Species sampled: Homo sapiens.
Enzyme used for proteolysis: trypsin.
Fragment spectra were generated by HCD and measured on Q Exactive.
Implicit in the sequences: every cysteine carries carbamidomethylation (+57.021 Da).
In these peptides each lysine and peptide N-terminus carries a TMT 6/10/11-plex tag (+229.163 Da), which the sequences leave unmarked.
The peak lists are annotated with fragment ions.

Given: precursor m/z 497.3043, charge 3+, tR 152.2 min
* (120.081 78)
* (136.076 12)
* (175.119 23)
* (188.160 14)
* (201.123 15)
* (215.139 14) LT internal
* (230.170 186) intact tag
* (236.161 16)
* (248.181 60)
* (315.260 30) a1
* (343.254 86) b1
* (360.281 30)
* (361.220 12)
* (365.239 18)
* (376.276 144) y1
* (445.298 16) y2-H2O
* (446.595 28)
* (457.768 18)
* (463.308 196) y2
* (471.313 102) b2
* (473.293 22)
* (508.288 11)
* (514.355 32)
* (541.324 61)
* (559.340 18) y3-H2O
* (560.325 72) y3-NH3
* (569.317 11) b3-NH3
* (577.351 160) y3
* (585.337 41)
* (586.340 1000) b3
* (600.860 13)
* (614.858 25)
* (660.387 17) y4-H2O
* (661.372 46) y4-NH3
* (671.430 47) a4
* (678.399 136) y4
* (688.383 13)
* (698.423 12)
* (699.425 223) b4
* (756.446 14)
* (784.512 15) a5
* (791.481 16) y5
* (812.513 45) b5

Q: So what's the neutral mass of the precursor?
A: First m/z − 1.00728, then × 3: 1488.891 Da.

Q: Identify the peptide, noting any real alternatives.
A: LQDILTNSK
Confidence in the match: high

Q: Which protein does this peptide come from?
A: GRIP1-associated protein 1 (GRIPAP1, Q4V328), residues 632 to 640.